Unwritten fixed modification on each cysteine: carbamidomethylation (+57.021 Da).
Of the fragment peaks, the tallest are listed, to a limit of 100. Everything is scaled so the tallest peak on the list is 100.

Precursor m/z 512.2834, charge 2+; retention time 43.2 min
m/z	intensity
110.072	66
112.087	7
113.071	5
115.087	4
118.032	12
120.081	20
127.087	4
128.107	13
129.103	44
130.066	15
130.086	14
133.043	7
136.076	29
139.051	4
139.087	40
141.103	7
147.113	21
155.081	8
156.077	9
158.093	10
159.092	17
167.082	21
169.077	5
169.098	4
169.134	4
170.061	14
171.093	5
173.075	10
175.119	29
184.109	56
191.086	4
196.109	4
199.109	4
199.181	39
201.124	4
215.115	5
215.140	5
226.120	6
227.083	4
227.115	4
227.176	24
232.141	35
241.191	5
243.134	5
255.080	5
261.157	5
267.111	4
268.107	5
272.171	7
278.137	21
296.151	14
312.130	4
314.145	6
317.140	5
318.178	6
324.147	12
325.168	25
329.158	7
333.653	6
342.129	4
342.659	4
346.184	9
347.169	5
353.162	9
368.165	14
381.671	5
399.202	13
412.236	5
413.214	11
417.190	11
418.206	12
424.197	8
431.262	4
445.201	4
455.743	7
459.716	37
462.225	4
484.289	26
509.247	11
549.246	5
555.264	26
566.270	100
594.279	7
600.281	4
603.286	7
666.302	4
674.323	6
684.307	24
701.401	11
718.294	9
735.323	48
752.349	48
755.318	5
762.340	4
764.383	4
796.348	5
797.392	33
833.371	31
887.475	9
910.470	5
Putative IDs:
  LLLEHADGR [0.99]
Mods: none
Monoisotopic mass: 1022.5509 Da
Mass error: +1.3 ppm
Matched intensity: 28%
Backbone bonds with an ion: 8 of 8
Measured neutral mass: 1022.552 Da
Order not fixed by the main ion series: none
Interpreted peaks: 175.119 (y1) | 232.141 (y2) | 347.169 (y3) | 418.206 (y4) | 555.264 (y5) | 278.137 (y5^2+) | 684.307 (y6) | 342.659 (y6^2+) | 797.392 (y7) | 399.202 (y7^2+) | 910.470 (y8) | 455.743 (y8^2+) | 227.176 (b2) | 158.093 (y1-NH3) | 215.115 (y2-NH3) | 329.158 (y3-H2O) | 666.302 (y6-H2O) | 333.653 (y6-H2O^2+) | 199.181 (a2) | 110.072 (imm H) | 112.087 (imm R-NH3)
Likely co-fragmented peptide: HWGGGVLGNK/2 at m/z 512.77, with 147.113 (y1) | 261.157 (y2) | 318.178 (y3) | 324.147 (b2) | 431.262 (y4) | 594.279 (b6) | 701.401 (y8) | 764.383 (b8) | 887.475 (y9)

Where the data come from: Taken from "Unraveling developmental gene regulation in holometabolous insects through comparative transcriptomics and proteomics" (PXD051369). Sample from Bombyx mori. Conditions of this sample: material: whole animal; time: pupa, day 3 post-pupation; stage: pupa. The digesting enzyme was trypsin. Instrument used: Orbitrap Exploris 480. Fragmentation used: HCD.